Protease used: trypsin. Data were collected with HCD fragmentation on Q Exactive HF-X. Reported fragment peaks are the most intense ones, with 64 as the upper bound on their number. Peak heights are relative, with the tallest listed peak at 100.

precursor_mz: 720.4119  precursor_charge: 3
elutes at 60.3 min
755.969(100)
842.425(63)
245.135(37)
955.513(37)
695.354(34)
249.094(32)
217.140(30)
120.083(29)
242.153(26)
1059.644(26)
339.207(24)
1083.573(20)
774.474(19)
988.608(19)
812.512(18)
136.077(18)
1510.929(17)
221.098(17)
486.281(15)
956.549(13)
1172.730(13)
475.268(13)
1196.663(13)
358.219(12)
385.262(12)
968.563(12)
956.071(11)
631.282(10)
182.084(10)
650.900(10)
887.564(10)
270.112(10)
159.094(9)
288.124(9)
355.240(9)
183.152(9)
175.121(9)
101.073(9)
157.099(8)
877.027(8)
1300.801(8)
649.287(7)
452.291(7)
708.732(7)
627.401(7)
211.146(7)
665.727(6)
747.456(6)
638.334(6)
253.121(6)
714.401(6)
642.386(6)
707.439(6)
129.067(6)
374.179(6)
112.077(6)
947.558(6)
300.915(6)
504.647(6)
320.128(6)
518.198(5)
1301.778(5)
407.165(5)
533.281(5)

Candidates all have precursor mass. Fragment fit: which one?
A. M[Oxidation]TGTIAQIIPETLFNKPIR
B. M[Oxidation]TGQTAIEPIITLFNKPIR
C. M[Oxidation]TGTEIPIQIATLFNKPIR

C
Tally of matched b and y ions: 10 for A, 8 for B and 17 for C.

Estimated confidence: near certain
Assigned peaks: y1 (175.12), y3 (385.26), y5 (627.40), y6 (774.47), y7 (887.56), y8 (988.61), y9 (1059.64), y10 (1172.73), y11 (1300.80), y11^2+ (650.90), y12^2+ (707.44), y13 (1510.93), y13^2+ (755.97), y14^2+ (812.51), y15^2+ (877.03), y17^2+ (956.07), b2 (249.09), b4 (407.17), y11-NH3^2+ (642.39), y13-NH3^2+ (747.46), y17-NH3^2+ (947.56), b5-H2O (518.20), b6-H2O (631.28), a2 (221.10), p-H2O^3+ (714.40), int IP-CO (183.15), int IP (211.15), int IQ (242.15), int GTE-H2O (270.11), int GTE (288.12), int PIQ (339.21), int IQI (355.24), int IPIQ (452.29), immonium Q (101.07), immonium F (120.08)